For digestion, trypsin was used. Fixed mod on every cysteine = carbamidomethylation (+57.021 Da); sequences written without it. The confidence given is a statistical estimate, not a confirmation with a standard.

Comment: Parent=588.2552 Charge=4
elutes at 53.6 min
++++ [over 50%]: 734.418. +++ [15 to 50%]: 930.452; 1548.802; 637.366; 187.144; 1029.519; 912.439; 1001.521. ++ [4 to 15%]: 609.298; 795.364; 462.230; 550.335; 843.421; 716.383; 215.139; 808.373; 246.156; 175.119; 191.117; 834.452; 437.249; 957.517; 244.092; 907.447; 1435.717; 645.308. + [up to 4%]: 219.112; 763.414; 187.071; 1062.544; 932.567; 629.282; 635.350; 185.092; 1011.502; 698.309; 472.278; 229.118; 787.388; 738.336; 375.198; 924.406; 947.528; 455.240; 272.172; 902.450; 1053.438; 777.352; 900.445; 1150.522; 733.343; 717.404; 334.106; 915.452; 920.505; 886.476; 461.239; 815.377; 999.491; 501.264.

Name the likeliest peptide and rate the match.
AFVHW[Trp->Kynurenin]YVGEGM[Oxidation]EEGEFSEAR
Assignment confidence: 90%

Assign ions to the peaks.
175.119 y1
191.117 a2
219.112 b2
246.156 y2
375.198 y3
455.240 b4
462.230 y4
609.298 y5
645.308 b5
738.336 y6
777.352 y7-H2O
795.364 y7
808.373 b6
907.447 b7
924.406 y8
1053.438 y9
1150.522 b10

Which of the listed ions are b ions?
b2, b4, b5, b6, b7 and b10.

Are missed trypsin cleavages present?
Missed cleavages: none.

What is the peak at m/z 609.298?
m/z 609.298 is identified as y5, representing the last 5 residues (FSEAR), charge 1+.

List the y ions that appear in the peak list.
y1, y2, y3, y4, y5, y6, y7, y8 and y9.